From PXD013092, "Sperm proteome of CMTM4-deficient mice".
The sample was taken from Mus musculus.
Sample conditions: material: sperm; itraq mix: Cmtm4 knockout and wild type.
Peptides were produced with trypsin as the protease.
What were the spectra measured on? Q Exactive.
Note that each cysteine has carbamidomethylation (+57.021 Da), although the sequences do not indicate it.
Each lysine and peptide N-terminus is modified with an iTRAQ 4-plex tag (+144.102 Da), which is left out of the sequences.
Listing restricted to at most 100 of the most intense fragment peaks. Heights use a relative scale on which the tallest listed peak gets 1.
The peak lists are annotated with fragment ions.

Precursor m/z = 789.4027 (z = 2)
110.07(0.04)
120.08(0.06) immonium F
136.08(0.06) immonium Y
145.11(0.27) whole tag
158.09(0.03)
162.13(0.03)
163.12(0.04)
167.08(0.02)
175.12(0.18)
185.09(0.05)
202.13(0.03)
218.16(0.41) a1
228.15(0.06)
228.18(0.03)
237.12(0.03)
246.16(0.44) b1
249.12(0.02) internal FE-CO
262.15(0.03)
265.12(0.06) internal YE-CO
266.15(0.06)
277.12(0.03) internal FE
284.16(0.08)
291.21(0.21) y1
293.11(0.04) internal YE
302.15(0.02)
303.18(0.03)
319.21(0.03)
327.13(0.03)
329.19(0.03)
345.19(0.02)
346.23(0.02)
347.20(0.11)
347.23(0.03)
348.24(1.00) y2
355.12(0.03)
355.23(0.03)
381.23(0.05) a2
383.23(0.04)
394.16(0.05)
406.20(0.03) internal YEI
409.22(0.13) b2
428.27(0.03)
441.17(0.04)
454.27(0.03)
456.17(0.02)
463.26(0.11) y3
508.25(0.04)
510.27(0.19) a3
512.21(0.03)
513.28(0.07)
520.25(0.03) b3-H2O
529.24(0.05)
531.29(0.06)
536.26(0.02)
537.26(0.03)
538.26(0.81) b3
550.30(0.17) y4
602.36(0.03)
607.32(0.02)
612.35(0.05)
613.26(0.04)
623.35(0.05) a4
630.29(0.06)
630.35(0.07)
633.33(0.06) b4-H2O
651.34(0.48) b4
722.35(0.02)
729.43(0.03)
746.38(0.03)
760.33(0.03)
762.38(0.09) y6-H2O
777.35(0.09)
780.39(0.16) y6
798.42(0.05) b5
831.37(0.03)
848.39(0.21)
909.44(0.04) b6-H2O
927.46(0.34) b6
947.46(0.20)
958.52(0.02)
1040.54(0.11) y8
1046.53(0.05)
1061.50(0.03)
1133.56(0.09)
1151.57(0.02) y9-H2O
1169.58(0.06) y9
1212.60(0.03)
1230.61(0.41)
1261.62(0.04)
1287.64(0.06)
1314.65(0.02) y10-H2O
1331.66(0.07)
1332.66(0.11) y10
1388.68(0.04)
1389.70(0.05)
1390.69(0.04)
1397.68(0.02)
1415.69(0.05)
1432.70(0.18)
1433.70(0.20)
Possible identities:
* TYEIFETSDGK [high, 99%]
Chemical formula: C65[13C]6H108N14[15N]2O24 | Theoretical neutral mass: 1576.7864 Da | Precursor error: +2.8 ppm | Cleavages seen: 10 of 10 | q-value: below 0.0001 | Taxon: Mus musculus | Residues the ladder does not order: none